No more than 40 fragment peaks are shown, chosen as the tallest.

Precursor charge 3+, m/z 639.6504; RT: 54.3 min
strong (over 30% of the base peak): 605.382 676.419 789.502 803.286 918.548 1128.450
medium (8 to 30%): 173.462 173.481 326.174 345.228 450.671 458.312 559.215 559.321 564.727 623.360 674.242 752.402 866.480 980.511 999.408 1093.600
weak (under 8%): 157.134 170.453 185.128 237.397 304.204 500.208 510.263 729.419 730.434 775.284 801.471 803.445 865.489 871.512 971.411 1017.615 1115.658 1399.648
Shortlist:
* RDDGDDEPVEIAFIGLR - 0.99
Modifications: none
Calculated monoisotopic mass: 1915.9276 Da
Error: +0.9 ppm
Explained intensity: 73%
Bonds covered: 10 of 16
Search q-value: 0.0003
Order taken from the database: R1-D5, G15-R17
Fragment assignments:
ion	m/z
IA-CO internal	157.134
IA internal	185.128
EPV internal	326.174
y3	345.228
b8 2+	450.671
y4	458.312
b9 2+	500.208
b5	559.215
b10 2+	564.727
y5	605.382
b6	674.242
y6	676.419
y7	789.502
b7	803.286
y8	918.548
a9	971.411
b9	999.408
y9	1017.615
b10	1128.450

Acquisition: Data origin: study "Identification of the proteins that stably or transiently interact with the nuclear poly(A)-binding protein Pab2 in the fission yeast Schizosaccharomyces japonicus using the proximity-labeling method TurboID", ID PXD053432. The origin of the sample is Schizosaccharomyces japonicus. The sample: material: vegetative cells; genotype: Pab2-TurboID fusion; treatment: bait: Pab2-TurboID proximity labeling; extract: streptavidin enrichment of biotinylated proteins. Protease for the digest: trypsin. Recorded with HCD fragmentation (instrument: Orbitrap Fusion).